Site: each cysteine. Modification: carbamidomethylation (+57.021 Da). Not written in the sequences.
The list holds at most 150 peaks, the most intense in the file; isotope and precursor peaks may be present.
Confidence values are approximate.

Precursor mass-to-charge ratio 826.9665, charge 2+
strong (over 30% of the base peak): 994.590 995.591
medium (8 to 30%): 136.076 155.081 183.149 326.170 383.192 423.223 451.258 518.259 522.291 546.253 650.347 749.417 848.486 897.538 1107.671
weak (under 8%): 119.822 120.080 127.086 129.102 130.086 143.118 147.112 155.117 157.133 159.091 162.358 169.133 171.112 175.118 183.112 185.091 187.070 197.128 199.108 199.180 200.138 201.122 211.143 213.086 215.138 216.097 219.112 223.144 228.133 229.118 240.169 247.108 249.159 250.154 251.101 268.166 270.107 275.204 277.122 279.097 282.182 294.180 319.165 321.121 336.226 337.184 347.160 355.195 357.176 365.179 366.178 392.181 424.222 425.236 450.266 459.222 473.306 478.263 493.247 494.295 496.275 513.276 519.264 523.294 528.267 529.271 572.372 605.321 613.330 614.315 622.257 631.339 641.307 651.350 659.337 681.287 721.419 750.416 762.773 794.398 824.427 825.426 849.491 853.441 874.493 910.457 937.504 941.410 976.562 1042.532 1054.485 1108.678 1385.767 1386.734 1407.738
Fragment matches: a2 = 127.086; y1-H2O = 129.102; y1-NH3 = 130.086; immonium Y = 136.076; y1 = 147.112; b2 = 155.081; int(PV-CO) = 169.133; int(PI-CO) = 183.149; int(PV) = 197.128; int(VQ-CO) = 200.138; int(ID-CO) = 201.122; int(PI) = 211.143; int(VQ) = 228.133; int(ID) = 229.118; a3 = 240.169; b3-H2O = 250.154; int(DY-CO) = 251.101; b3 = 268.166; int(DY) = 279.097; int(PPV) = 294.180; int(PID) = 326.170; a4 = 355.195; int(EVQ) = 357.176; b4-H2O = 365.179; b4 = 383.192; int(IDY) = 392.181; int(PPVE) = 423.223; int(PPVE) isotope = 424.222; int(PVEV) = 425.236; y4 = 473.306; a5 = 518.259; a5 isotope = 519.264; int(PPVEV) = 522.291; int(PPVEV) isotope = 523.294; b5 = 546.253; y5 = 572.372; a6 = 631.339; int(PPVEVQ) = 650.347; int(PPVEVQ) isotope = 651.350; b6 = 659.337; b8 = 853.441; y8 = 897.538; y9 = 994.590; y9 isotope = 995.591; y10 = 1107.671; y10 isotope = 1108.678; y12 = 1385.767; b13 = 1407.738
Candidate peptides:
  GPIDYIPPVEVQVVK [0.99]
Mass error: -0.0 ppm
Matched intensity: 68%
Backbone bonds with an ion: 11 of 14
Neutral mass: 1651.918 Da

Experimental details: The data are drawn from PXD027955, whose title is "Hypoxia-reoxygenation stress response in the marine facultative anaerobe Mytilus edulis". The sample comes from Mytilus edulis. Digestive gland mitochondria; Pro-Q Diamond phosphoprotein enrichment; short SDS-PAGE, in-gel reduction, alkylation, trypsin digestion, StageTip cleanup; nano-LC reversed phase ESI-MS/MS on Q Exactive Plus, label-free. Sample conditions: material: digestive gland mitochondria; extract: phosphoprotein enrichment; treatment: normoxic control. Enzymatic digestion was performed using trypsin.